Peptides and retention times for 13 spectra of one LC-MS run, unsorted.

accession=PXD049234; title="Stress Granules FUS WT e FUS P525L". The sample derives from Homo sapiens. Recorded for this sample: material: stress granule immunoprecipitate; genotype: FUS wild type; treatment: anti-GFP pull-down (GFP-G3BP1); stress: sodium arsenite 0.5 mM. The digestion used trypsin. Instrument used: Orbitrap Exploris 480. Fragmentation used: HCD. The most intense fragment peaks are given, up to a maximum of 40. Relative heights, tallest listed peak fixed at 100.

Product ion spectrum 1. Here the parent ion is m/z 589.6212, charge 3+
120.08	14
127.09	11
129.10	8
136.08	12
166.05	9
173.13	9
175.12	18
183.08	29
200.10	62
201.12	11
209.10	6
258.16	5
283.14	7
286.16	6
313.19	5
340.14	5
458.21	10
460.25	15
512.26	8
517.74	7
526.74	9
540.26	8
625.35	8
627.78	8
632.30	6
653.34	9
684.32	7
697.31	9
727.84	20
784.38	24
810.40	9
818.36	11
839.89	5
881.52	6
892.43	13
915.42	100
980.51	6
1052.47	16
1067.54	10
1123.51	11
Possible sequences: {"AQLSLMAHPGEGDGLDR": "very high, 99%"}
Interpreted peaks:
173.13	internal LS-CO
175.12	y1
183.08	b2-NH3
200.10	b2
201.12	internal LS
209.10	internal AH
313.19	b3
340.14	internal MAH
458.21	y9^2
460.25	y4
517.74	y10-H2O^2
526.74	y10^2
627.78	y12^2
632.30	y6
684.32	y13^2
727.84	y14^2
784.38	y15^2
818.36	y8
839.89	y16-NH3^2
915.42	y9
1052.47	y10
1123.51	y11
tR = 25.1 min

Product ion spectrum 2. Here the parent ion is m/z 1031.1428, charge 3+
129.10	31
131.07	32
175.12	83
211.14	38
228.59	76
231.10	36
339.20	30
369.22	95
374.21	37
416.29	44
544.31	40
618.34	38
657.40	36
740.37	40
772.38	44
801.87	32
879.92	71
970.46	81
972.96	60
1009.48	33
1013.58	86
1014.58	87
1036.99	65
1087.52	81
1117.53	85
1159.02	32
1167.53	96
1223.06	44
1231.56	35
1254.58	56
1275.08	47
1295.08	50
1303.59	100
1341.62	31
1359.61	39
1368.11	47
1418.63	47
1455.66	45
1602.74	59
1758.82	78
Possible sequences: {"VGVTEGSQC[Carbamidomethyl]TGASVGVFNSHFTEEQNPPR": "very high, 99%"}
Interpreted peaks:
129.10	a2
175.12	y1
231.10	internal TE
339.20	b4-H2O
369.22	y3
740.37	y6
801.87	y13^2
879.92	y15^2
970.46	y8
972.96	y17^2
1036.99	y19^2
1087.52	y20^2
1117.53	y9
1159.02	y21-NH3^2
1167.53	y21^2
1223.06	y22-NH3^2
1231.56	y22^2
1254.58	y10
1275.08	y23^2
1295.08	y24-NH3^2
1303.59	y24^2
1341.62	y11
1359.61	y25-NH3^2
1368.11	y25^2
1418.63	y26^2
1455.66	y12
1602.74	y13
1758.82	y15
tR = 27.3 min

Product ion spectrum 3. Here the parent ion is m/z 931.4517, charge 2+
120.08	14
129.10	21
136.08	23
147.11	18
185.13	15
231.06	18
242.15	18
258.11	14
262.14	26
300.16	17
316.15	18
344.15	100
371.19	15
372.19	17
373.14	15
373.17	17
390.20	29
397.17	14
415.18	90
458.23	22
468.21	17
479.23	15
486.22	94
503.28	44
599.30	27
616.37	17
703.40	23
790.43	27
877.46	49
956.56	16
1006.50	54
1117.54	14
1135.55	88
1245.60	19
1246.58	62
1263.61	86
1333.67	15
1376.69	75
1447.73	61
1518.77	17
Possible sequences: {"DDLAALQEESSSLLQDK": "very high, 99%"}
Interpreted peaks:
129.10	y1-H2O
147.11	y1
185.13	internal LA
231.06	b2
242.15	internal LQ
258.11	internal QE
262.14	y2
300.16	internal DLA
316.15	a3
344.15	b3
371.19	internal LQE
372.19	y3-H2O
373.17	y3-NH3
390.20	y3
397.17	b4-H2O
415.18	b4
458.23	a5
468.21	b5-H2O
486.22	b5
503.28	y4
599.30	b6
616.37	y5
703.40	y6
790.43	y7
877.46	y8
1006.50	y9
1117.54	y10-H2O
1135.55	y10
1245.60	y11-H2O
1246.58	y11-NH3
1263.61	y11
1376.69	y12
1447.73	y13
1518.77	y14
tR = 36.4 min

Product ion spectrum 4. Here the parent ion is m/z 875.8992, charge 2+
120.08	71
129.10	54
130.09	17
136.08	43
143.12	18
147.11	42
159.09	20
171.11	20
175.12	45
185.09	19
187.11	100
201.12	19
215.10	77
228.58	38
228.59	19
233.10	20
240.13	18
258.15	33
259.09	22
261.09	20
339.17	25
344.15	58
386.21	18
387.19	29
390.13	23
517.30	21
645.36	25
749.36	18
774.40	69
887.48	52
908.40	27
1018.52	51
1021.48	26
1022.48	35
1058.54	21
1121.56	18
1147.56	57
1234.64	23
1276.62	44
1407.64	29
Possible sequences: {"DVEMEEMIEQLQEK": "very high, 99%"}
Interpreted peaks:
129.10	y1-H2O
130.09	y1-NH3
147.11	y1
187.11	a2
215.10	b2
233.10	internal EM-CO
258.15	y2-H2O
259.09	internal EE
261.09	internal EM
344.15	b3
386.21	y3-H2O
387.19	y3-NH3
390.13	internal EME
517.30	y4
645.36	y5
774.40	y6
887.48	y7
1018.52	y8
1147.56	y9
1276.62	y10
1407.64	y11
tR = 37.7 min

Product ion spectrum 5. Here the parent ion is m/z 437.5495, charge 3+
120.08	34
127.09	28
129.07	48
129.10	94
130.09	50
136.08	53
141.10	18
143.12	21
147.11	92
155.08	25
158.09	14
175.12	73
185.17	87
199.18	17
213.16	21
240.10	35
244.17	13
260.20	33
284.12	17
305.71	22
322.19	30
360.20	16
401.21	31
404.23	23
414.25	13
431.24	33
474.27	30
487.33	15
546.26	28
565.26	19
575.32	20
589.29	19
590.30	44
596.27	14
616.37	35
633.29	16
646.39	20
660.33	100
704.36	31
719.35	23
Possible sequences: {"SKYADLSDAANR": "very high, 99%"}
Interpreted peaks:
136.08	Y immonium
158.09	y1-NH3
175.12	y1
360.20	y3
431.24	y4
546.26	y5
565.26	b5
633.29	y6
660.33	b6-H2O
tR = 17.5 min

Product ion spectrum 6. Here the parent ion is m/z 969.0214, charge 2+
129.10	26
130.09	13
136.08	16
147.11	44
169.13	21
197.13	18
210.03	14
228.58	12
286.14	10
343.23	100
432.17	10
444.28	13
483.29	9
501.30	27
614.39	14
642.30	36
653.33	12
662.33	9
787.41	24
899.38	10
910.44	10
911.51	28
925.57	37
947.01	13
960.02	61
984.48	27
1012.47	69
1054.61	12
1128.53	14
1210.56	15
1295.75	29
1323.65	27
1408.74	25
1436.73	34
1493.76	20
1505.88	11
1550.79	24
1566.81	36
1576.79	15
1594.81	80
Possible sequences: {"DRC[Carbamidomethyl]PLPC[Carbamidomethyl]IPTLIGTPVK": "very high, 99%"}
Interpreted peaks:
129.10	y1-H2O
130.09	y1-NH3
147.11	y1
169.13	internal PV-CO
197.13	internal PV
343.23	y3
432.17	b3
444.28	y4
483.29	y5-H2O
501.30	y5
614.39	y6
642.30	b5
653.33	b11-H2O^2
662.33	b11^2
911.51	y16^2
925.57	y9
960.02	p-H2O^2
984.48	a8
1012.47	b8
1210.56	b10
1295.75	y12
1323.65	b11
1408.74	a12
1436.73	b12
1493.76	b13
1505.88	y14
1566.81	a14
1576.79	b14-H2O
1594.81	b14
tR = 34.9 min

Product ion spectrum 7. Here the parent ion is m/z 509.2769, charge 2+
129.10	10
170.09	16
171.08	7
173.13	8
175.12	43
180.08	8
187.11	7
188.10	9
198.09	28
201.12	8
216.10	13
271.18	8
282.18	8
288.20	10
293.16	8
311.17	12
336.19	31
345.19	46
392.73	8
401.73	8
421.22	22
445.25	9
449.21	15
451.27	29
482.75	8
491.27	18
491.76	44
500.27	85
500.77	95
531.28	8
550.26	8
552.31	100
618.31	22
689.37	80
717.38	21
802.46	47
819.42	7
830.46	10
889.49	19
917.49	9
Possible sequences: {"QSLHTYLR": "very high, 99%"}
Interpreted peaks:
173.13	internal SL-CO
175.12	y1
188.10	a2
198.09	b2-H2O
201.12	internal SL
216.10	b2
271.18	y2-NH3
288.20	y2
311.17	b3-H2O
336.19	y5-H2O^2
345.19	y5^2
392.73	y6-H2O^2
401.73	y6^2
445.25	y7^2
449.21	b4-NH3
451.27	y3
500.27	p-H2O^2
500.77	p-NH3^2
550.26	b5-NH3
552.31	y4
689.37	y5
802.46	y6
889.49	y7
tR = 18.7 min

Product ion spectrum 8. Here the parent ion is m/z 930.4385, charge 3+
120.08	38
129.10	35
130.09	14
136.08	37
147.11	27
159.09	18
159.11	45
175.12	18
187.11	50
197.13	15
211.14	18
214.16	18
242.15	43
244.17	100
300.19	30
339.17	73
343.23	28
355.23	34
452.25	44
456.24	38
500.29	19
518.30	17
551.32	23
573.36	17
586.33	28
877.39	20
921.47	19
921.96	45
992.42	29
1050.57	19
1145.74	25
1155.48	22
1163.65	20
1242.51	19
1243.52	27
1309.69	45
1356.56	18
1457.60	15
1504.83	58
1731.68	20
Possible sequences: {"SVLFAVASALVNC[Carbamidomethyl]TNSYDYEEPDPK": "very high, 99%"}
Interpreted peaks:
120.08	F immonium
129.10	y1-H2O
130.09	y1-NH3
136.08	Y immonium
147.11	y1
159.11	a2
187.11	b2
242.15	internal AVA
244.17	y2
300.19	b3
456.24	y4
500.29	b5-H2O
518.30	b5
877.39	y7
992.42	y8
1155.48	y9
1242.51	y10
1243.52	y10 M+1
1356.56	y11
1457.60	y12
1731.68	y14
tR = 42.8 min

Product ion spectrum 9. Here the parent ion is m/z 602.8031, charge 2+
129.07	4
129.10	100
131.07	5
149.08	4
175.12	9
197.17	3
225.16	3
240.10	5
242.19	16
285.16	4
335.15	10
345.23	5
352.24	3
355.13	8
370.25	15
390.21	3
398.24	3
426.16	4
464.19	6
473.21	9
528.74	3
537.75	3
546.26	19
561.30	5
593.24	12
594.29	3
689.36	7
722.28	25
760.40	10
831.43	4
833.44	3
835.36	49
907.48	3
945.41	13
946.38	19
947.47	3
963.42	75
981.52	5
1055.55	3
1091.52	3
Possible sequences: {"LKQLEEEC[Carbamidomethyl]R": "very high, 99%"}
Interpreted peaks:
175.12	y1
225.16	b2-NH3
242.19	b2
335.15	y2
352.24	b3-H2O
370.25	b3
464.19	y3
473.21	y7-H2O^2
537.75	y8-NH3^2
546.26	y8^2
593.24	y4
594.29	p-NH3^2
722.28	y5
835.36	y6
945.41	y7-H2O
963.42	y7
1091.52	y8
tR = 15.6 min

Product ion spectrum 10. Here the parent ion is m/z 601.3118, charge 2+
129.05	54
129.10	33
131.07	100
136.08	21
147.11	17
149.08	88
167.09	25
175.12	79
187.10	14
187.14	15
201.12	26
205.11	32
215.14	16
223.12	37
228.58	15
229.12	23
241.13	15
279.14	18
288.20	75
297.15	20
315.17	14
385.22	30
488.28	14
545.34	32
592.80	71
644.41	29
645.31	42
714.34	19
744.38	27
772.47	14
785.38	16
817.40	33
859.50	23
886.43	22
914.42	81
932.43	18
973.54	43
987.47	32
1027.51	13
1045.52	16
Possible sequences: {"RLDAEEAEIR": "very high, 99%"}
Interpreted peaks:
175.12	y1
288.20	y2
385.22	b3
488.28	y4
592.80	p-NH3^2
714.34	b6
785.38	b7
817.40	y7
886.43	a8
914.42	b8
932.43	y8
1027.51	b9
1045.52	y9
tR = 18.7 min

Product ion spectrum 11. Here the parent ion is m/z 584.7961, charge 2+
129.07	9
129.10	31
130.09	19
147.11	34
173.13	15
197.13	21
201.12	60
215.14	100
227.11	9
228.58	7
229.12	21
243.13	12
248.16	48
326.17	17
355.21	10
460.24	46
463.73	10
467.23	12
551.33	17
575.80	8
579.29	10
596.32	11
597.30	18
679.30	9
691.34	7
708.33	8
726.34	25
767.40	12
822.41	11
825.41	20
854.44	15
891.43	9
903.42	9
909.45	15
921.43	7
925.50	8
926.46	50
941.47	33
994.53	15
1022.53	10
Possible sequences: {"EITVEHPDTK": "very high, 99%"}
Interpreted peaks:
129.10	y1-H2O
130.09	y1-NH3
147.11	y1
173.13	internal TV-CO
201.12	internal TV
215.14	a2
229.12	internal VE
243.13	b2
248.16	y2
326.17	b3-H2O
460.24	y4
463.73	y8^2
467.23	internal TVEH
575.80	p-H2O^2
579.29	y5-H2O
597.30	y5
691.34	b6-H2O
708.33	y6-H2O
726.34	y6
825.41	y7
903.42	b8-H2O
921.43	b8
926.46	y8
Likely interfering peptide: SRPAPSPESIK, charge 2, m/z 584.82; its peaks: b6 596.32, b8 822.41, b9 909.45, y9 925.50, b10 1022.53
tR = 15.9 min

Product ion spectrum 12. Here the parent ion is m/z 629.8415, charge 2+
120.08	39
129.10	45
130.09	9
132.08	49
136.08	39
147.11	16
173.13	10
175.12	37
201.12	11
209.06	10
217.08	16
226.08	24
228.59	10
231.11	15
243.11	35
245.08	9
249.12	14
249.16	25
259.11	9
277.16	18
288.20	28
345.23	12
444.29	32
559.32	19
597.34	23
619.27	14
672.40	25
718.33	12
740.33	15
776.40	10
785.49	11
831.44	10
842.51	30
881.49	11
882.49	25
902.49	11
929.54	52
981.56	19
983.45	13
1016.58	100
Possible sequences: {"NQSSGLLDVGLR": "very high, 99%"}
Interpreted peaks:
175.12	y1
226.08	b2-NH3
243.11	b2
288.20	y2
345.23	y3
444.29	y4
559.32	y5
672.40	y6
785.49	y7
842.51	y8
929.54	y9
1016.58	y10
tR = 28.5 min

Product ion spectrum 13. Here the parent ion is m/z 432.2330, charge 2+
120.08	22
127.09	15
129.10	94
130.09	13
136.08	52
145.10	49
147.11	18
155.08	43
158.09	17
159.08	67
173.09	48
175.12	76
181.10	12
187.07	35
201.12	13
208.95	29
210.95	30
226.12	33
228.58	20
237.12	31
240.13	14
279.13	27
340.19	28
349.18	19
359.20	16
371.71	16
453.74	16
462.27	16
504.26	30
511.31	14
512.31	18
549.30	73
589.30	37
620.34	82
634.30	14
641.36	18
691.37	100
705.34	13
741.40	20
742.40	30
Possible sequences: {"ATAASLSSR": "very high, 99%"}
Interpreted peaks:
145.10	a2
155.08	b2-H2O
158.09	y1-NH3
159.08	internal AS
173.09	b2
175.12	y1
201.12	internal SL
226.12	b3-H2O
349.18	y3
462.27	y4
549.30	y5
620.34	y6
691.37	y7
tR = 14.3 min